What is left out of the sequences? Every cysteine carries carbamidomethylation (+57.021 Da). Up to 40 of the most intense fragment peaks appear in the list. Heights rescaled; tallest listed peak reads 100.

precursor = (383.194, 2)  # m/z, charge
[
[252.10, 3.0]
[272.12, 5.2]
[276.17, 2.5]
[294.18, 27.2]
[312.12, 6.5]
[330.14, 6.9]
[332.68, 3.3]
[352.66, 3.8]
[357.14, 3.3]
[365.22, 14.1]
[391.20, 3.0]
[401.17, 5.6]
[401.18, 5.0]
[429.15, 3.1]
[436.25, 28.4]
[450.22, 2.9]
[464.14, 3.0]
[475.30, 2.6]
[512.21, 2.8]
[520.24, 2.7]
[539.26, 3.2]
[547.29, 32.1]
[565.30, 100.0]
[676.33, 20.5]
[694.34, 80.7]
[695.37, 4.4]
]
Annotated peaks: 565.30 [y5], 694.34 [y6], 547.29 [y5-H2O], 436.25 [y4], 294.18 [y2], 676.33 [y6-H2O], 365.22 [y3], 330.14 [b3], 312.12 [b3-H2O], 401.17 [b4]
Candidate sequences:
* AEEAAFK | 0.99
Modified residues: none | Chemical formula: C34H52N8O12 | Theoretical neutral mass: 764.3705 Da | Share of listed intensity explained: 86% | Cleavages seen: 5 of 6 | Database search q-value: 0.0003 | Measured neutral mass: 764.373 Da | Order taken from the database: F6-K7

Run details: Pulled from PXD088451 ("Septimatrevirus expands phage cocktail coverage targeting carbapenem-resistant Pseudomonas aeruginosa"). Proteins extracted in SDT buffer at 95°C, FASP digestion with trypsin, peptides extracted with formic acid/acetonitrile into PEG-preloaded vials; nanoLC (RSLC, 2-column, 108 min) DDA on timsTOF HT. The enzyme used for digestion was trypsin. Acquisition instrument: timsTOF HT.